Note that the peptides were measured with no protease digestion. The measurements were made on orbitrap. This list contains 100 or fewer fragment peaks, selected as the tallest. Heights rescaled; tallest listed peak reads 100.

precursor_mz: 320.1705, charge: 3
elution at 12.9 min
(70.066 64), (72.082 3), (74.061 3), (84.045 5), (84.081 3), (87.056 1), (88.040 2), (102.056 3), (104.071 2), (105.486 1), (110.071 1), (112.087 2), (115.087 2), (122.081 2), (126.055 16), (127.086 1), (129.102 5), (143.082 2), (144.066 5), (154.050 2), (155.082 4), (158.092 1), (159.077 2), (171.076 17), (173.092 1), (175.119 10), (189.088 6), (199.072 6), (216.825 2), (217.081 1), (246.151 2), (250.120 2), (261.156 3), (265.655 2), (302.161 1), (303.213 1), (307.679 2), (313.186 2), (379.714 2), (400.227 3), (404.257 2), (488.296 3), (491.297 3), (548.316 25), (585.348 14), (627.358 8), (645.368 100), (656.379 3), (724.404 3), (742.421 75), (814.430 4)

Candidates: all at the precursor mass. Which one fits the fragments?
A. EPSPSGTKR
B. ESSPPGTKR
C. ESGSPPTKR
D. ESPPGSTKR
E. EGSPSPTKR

D

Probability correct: 0.99
Ions assigned:
70.066 immonium P
74.061 immonium T
84.045 immonium E-H2O
84.081 immonium K-NH3
102.056 a1+
112.087 immonium R-NH3
127.086 internal PG-CO
155.082 internal PG
158.092 y1-NH3+
175.119 y1+
189.088 a2+
199.072 b2-H2O+
217.081 b2+
246.151 y4++
265.655 y5-H2O++
303.213 y2+
404.257 y3+
491.297 y4+
548.316 y5+
627.358 y6-H2O+
645.368 y6+
724.404 y7-H2O+
742.421 y7+